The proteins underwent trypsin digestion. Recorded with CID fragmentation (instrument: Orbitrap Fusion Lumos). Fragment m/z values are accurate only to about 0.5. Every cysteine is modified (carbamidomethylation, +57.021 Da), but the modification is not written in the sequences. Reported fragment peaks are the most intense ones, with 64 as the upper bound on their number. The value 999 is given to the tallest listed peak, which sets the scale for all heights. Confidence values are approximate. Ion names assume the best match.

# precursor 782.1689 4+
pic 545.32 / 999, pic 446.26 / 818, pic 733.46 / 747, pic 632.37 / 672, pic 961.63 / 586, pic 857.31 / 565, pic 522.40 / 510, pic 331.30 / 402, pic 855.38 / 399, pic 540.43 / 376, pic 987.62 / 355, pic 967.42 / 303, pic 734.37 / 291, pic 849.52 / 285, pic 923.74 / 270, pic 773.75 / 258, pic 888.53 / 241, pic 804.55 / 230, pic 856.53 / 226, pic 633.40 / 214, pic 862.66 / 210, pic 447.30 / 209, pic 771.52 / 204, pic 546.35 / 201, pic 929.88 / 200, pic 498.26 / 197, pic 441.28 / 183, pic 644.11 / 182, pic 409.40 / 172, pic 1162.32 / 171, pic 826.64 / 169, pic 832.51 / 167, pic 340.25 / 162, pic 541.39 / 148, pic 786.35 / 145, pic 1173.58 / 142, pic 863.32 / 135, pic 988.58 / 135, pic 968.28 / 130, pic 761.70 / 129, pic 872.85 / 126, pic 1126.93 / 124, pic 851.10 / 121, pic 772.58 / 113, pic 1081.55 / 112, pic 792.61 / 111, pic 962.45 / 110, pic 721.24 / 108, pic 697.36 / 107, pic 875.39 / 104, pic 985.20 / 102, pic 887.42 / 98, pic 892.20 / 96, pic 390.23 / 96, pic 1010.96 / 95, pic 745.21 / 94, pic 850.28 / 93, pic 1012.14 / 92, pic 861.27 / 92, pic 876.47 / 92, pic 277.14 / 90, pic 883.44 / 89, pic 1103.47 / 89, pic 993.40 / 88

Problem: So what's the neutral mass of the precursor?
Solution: Take the m/z, subtract 1.00728, multiply what remains by 4, and you get 3124.646 Da.

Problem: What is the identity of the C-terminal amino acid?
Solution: R = arginine.

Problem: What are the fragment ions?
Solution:
| m/z | ion |
|---|---|
| 331.30 | y3 +GVR |
| 446.26 | y4 +D |
| 545.32 | y5 +V |
| 632.37 | y6 +S |
| 733.46 | y7 +T |
| 804.55 | y8 +A |
| 875.39 | y9 +A |
| 340.25 | b3 +ILL |
| 441.28 | b4 +T |
| 540.43 | b5 +V |
| 761.70 | b14++ |
| 961.63 | b17++ +RED |
| 522.40 | b5-H2O |
| 967.42 | y18++ or y27+++ |
| 447.30 | y4 iso1 |
| 541.39 | b5 iso1 |
| 546.35 | y5 iso1 |
| 633.40 | y6 iso1 |
| 734.37 | y7 iso1 |

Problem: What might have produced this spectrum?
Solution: ILLTVPGCPLKDTLREDVTEAATSVDGVR
Assignment confidence: very strong

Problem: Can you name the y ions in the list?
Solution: y3, y4, y5, y6, y7, y8 and y9.

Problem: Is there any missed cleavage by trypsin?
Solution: Missed after K11 and R15; count 2.

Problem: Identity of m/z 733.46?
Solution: Peak at m/z 733.46, assigned y7: the last 7 residues (TSVDGVR), charge 1+.

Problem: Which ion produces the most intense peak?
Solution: The peak at m/z 545.32 is the ion y5, which here means the last 5 residues (VDGVR), charge 1+.